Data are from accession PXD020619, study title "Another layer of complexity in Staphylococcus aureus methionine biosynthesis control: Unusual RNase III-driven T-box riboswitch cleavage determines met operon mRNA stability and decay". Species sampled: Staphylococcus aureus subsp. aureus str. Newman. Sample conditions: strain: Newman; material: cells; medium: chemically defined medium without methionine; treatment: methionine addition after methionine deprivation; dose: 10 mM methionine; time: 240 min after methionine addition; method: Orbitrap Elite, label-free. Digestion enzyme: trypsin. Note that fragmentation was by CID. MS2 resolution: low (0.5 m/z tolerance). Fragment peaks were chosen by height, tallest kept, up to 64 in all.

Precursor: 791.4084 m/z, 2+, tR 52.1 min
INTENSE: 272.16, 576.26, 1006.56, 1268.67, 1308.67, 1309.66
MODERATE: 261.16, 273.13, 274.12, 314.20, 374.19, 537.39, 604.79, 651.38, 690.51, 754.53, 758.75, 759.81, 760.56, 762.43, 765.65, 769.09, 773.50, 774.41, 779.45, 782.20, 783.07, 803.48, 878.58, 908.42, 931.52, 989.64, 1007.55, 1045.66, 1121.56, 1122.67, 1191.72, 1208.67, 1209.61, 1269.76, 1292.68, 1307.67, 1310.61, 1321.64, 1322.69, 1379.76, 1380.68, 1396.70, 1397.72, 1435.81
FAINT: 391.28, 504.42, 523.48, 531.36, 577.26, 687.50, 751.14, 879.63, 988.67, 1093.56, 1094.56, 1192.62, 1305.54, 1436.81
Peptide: [+57.0215]-KQFDQVQNYINK
Certainty: 0.65
Could also be: K[+57.0215]QFDQVQNYINK, 0.25
The site of the modification is ambiguous.
From protein: Putative aldehyde dehydrogenase (SAV2122, Q99SD6) | Protein positions: 325-336 | Taxon: Staphylococcus aureus | Observed mass: 1580.802 Da
Peak annotations (best match): 261.16 is y2 | 314.20 is b2 | 374.19 is y3 | 537.39 is y4 | 576.26 is b4 | 577.26 is b4 iso1 | 604.79 is b9++ | 651.38 is y5 | 762.43 is y6-NH3 | 779.45 is y6 | 782.20 is precursor-H2O++ | 803.48 is b6 | 878.58 is y7 | 879.63 is y7 iso1 | 931.52 is b7 | 1006.56 is y8 | 1007.55 is y8 iso1 | 1045.66 is b8 | 1121.56 is y9 | 1122.67 is y9 iso1 | 1208.67 is b9 | 1209.61 is b9 iso1 | 1268.67 is y10 | 1269.76 is y10 iso1 | 1321.64 is b10 | 1322.69 is b10 iso1 | 1379.76 is y11-NH3 | 1380.68 is y11-NH3 iso1 | 1396.70 is y11 | 1397.72 is y11 iso1 | 1435.81 is b11 | 1436.81 is b11 iso1